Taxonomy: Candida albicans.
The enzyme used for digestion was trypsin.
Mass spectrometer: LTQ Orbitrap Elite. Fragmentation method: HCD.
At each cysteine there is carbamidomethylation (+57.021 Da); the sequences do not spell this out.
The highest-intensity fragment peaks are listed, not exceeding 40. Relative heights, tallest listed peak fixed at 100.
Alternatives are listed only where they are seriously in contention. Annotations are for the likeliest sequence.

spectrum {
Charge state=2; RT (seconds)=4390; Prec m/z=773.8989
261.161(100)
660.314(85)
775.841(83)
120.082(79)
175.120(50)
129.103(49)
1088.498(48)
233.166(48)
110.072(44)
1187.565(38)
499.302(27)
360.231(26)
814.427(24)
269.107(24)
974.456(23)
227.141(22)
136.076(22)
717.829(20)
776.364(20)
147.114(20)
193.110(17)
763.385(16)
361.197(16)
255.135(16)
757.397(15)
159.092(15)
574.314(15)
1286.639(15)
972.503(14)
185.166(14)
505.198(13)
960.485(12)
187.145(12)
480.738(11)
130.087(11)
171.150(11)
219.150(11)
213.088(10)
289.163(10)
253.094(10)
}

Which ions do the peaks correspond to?
m/z 175.120: y(1)
m/z 289.163: y(2)
m/z 499.302: y(4)
m/z 814.427: y(7)
m/z 974.456: y(8)
m/z 1088.498: y(9)
m/z 1187.565: y(10)
m/z 1286.639: y(11)
m/z 261.161: b(2)
m/z 360.231: b(3)
m/z 233.166: a(2)
m/z 120.082: imm(F)

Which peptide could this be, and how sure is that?
IFVVNCSNNPINR (0.99)

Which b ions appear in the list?
b2 and b3.

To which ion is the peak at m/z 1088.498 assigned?
The signal at m/z 1088.498 corresponds to y(9), namely the last 9 residues (NCSNNPINR), charge 1+.

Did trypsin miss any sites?
Missed cleavages: none.